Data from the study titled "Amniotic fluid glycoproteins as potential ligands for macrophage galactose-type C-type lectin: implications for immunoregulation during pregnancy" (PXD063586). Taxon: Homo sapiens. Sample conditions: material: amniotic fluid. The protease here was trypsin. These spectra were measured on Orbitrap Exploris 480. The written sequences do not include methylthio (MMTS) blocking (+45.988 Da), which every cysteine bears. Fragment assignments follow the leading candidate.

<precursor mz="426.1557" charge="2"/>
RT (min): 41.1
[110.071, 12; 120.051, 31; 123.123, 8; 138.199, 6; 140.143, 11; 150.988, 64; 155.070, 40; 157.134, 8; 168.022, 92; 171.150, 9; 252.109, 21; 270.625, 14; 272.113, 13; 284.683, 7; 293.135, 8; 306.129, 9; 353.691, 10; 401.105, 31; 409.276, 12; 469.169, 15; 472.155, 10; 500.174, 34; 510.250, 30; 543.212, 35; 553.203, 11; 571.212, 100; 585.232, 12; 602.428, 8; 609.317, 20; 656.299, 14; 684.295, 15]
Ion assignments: 110.071: Imm-H | 252.109: b3 | 401.105: b4 | 500.174: b5 | 553.203: b6-H2O | 571.212: b6 | 656.299: a7 | 684.295: b7
First choice: GGHCVALC (confidence 98%)
Modifications: only the fixed ones | Error: +1.2 ppm | Bond coverage: 5 of 7 | Observed mass: 850.297 Da | Specificity: one end was not made by the enzyme